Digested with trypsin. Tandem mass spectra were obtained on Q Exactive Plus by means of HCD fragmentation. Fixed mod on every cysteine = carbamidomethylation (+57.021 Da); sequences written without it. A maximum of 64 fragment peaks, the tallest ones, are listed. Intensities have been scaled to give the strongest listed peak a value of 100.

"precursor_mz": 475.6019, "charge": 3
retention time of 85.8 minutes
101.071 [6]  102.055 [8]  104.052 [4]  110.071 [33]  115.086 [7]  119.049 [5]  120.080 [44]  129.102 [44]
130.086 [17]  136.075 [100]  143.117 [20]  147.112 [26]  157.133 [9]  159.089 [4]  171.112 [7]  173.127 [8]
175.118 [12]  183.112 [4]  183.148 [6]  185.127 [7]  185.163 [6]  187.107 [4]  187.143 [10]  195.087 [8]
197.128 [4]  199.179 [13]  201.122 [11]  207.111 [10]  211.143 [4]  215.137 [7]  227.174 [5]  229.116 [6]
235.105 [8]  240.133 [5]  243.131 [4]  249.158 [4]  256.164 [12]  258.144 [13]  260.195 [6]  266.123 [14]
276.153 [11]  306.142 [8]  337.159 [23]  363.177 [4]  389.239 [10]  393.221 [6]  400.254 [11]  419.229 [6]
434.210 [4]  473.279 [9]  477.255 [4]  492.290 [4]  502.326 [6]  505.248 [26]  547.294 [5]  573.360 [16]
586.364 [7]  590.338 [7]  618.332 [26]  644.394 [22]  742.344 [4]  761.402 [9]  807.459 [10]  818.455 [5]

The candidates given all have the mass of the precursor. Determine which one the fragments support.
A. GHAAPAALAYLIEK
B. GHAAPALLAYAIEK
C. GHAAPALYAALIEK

It is C, GHAAPALYAALIEK. Ion types: b and y; matched: 9 for A, 10 for B and 13 for C.

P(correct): 99%
Fragment annotation: y1 147.112, y2 276.153, y3 389.239, y4 502.326, y5 573.360, y6 644.394, y7 807.459, b2 195.087, b3 266.123, b4 337.159, b5 434.210, b6 505.248, b7 618.332, y1-H2O 129.102, y1-NH3 130.086, y2-H2O 258.144, a6 477.255, a7 590.338, AL-CO internal 157.133, AL internal 185.127, LI-CO internal 199.179, YA-CO internal 207.111, IE-CO internal 215.137, LI internal 227.174, YA internal 235.105, AAP internal 240.133, IE internal 243.131, AAL internal 256.164, YAA internal 306.142, ALYA internal 419.229, immonium E 102.055, immonium H 110.071, immonium Y 136.075